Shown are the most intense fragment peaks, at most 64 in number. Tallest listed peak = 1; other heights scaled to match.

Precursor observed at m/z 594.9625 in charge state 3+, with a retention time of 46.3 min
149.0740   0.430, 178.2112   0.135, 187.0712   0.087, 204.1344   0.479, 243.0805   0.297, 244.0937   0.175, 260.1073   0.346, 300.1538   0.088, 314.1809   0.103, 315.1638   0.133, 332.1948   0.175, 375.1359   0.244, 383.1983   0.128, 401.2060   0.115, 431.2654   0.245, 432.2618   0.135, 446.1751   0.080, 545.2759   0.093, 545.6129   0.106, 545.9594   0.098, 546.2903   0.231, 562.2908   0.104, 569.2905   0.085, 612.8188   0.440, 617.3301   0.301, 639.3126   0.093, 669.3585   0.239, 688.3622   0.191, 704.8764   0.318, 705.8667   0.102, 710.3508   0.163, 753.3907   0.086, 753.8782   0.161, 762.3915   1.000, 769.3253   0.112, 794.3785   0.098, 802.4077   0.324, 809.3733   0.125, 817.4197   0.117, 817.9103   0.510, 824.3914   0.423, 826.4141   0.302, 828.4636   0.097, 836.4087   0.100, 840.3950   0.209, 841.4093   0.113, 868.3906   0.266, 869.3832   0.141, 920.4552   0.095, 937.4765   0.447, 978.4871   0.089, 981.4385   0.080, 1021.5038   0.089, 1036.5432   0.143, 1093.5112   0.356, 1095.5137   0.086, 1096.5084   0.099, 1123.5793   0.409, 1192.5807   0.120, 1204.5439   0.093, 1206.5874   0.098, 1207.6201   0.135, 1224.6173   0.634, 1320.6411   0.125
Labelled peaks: no assignments
Best hit: no peptide assigned

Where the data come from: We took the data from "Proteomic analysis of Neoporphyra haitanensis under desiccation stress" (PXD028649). In terms of species, the sample is from Pyropia haitanensis. Conditions of this sample: material: thalli; treatment: hydrated (control). Enzyme used for proteolysis: trypsin. Run on Orbitrap Fusion Lumos, fragmented with HCD.